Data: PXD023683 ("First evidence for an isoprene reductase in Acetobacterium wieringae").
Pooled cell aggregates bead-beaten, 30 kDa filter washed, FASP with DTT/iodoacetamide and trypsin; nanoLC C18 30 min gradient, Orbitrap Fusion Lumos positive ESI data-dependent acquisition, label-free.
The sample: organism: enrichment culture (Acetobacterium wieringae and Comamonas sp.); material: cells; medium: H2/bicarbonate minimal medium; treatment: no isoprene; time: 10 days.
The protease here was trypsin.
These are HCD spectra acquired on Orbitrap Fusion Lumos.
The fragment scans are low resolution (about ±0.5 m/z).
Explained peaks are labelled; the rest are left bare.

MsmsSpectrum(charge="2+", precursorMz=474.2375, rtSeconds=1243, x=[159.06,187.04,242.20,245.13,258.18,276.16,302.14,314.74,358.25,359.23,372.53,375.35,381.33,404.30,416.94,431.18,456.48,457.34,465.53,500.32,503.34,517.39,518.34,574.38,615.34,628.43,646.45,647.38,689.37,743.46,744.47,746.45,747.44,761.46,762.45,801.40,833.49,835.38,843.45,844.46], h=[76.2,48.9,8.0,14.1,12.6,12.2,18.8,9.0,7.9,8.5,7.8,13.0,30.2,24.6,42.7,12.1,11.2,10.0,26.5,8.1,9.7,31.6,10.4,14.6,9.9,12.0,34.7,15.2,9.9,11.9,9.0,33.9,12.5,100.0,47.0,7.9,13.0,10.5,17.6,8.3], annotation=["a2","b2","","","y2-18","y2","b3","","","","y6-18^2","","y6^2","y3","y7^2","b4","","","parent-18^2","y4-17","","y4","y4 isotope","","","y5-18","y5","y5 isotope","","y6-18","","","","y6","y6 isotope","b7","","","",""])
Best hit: DAN[+0.9840]ELKEK (confidence 99%)
Calculated mass: 946.4607 Da; Error: -0.3 ppm; Backbone bonds with an ion: 7 of 7; Neutral mass: 946.460 Da; Order not fixed by the main ion series: none